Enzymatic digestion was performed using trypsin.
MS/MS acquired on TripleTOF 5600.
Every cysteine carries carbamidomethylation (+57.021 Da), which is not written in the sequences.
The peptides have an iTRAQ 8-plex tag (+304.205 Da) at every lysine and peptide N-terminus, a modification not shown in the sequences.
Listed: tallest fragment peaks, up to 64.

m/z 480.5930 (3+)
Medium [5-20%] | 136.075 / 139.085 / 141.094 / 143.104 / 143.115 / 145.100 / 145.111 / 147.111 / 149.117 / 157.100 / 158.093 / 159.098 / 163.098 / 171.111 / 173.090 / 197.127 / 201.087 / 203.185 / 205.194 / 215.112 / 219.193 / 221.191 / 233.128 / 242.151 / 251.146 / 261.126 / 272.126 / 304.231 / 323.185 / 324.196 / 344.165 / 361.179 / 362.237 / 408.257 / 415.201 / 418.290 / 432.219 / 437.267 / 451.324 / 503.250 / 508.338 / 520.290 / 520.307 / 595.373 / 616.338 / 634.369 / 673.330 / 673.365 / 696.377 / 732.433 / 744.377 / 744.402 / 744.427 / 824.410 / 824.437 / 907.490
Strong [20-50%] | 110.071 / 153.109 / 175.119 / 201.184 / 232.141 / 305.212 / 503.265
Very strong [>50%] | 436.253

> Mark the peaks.
136.075 (immonium Y), 158.093 (y1-NH3), 175.119 (y1), 215.112 (y2-NH3), 232.141 (y2), 242.151 (int. AGL), 272.126 (int. AAE), 305.212 (intact tag), 361.179 (y3), 408.257 (a1), 415.201 (y4-NH3), 432.219 (y4), 436.253 (b1), 503.250 (y5), 616.338 (y6), 673.365 (y7), 696.377 (b3), 744.402 (y8), 824.437 (b5)

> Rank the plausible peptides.
MPYAGLAAEGR
Confidence: secure
Alternatives: -

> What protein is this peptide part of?
MPN domain-containing protein (ABRAXAS2, A0ABI7WNM6), residues 308 to 318.